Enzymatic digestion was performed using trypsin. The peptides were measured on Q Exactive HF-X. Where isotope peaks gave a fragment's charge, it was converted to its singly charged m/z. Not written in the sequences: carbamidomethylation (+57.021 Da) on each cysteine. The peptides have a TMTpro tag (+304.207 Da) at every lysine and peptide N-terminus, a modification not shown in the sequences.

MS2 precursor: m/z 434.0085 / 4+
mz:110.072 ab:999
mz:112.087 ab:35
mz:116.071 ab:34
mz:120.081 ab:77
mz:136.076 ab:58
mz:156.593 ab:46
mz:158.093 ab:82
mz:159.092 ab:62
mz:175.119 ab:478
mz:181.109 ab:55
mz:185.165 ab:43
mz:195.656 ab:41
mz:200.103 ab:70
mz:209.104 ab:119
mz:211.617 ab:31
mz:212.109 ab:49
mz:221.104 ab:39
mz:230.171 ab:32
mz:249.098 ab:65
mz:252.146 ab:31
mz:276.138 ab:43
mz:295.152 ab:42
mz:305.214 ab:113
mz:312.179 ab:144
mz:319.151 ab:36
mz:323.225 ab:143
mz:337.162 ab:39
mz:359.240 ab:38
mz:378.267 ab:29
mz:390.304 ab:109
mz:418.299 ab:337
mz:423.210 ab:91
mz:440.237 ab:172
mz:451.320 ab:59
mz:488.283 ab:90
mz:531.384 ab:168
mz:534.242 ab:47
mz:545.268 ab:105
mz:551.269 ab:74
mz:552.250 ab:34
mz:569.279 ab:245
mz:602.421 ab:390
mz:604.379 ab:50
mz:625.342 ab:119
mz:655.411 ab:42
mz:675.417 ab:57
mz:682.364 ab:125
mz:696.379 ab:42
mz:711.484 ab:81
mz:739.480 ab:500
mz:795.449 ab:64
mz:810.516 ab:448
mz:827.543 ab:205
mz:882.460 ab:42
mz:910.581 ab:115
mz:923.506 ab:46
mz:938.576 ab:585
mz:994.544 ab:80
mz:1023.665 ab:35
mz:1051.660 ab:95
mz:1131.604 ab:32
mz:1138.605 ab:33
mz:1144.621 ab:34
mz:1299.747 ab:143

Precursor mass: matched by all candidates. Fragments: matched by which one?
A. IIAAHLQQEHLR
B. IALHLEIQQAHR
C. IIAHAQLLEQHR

IIAHAQLLEQHR, candidate C.

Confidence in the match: near certain
Interpreted peaks: 110.07 imm. H | 112.09 imm. R-NH3 | 156.59 y2++ | 158.09 y1-NH3+ | 175.12 y1+ | 181.11 int AH-CO | 200.10 int AQ | 209.10 int AH | 212.11 y3-NH3++ | 276.14 y4-H2O++ | 295.15 y2-NH3+ | 305.21 intact tag | 312.18 y2+ | 337.16 int HAQ | 390.30 a1+ | 418.30 b1+ | 423.21 y3-NH3+ | 440.24 y3+ | 531.38 b2+ | 551.27 y4-H2O+ | 552.25 y4-NH3+ | 569.28 y4+ | 602.42 b3+ | 682.36 y5+ | 711.48 a4+ | 739.48 b4+ | 795.45 y6+ | 810.52 b5+ | 910.58 a6+ | 923.51 y7+ | 938.58 b6+ | 994.54 y8+ | 1023.67 a7+ | 1051.66 b7+ | 1131.60 y9+